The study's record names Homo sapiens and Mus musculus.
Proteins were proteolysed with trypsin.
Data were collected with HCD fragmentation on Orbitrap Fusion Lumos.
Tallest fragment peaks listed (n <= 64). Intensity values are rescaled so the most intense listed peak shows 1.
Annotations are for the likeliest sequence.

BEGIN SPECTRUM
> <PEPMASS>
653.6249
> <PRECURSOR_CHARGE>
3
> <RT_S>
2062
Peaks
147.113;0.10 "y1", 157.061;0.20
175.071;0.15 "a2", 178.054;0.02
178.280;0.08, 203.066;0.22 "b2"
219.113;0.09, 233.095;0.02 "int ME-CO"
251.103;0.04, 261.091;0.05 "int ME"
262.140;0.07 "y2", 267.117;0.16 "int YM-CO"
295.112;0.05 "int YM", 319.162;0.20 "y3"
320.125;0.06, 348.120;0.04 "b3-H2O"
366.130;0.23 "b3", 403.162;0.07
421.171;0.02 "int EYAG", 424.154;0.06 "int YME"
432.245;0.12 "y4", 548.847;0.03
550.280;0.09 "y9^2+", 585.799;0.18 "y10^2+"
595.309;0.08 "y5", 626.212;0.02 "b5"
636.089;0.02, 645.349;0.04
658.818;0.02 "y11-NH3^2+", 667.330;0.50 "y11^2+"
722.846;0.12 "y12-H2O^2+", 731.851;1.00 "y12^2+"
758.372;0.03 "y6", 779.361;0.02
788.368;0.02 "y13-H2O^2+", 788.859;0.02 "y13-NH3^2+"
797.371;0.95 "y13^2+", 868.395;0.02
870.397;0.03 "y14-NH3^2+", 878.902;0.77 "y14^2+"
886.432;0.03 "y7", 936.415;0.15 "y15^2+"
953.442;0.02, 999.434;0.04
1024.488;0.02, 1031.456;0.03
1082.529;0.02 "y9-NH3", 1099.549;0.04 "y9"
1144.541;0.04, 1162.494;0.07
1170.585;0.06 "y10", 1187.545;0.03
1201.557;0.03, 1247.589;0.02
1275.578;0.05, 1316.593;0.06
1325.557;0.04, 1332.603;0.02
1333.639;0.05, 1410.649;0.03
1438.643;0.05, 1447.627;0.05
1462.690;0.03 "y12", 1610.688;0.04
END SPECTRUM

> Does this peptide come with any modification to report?
No reportable modification.

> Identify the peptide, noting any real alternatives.
  SDYMEYAGRQYYLGDK (firm)

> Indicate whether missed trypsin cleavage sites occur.
It contains 1, located after R9.

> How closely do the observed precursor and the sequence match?
Since the calculated m/z is 653.6245, the error works out to +0.6 ppm.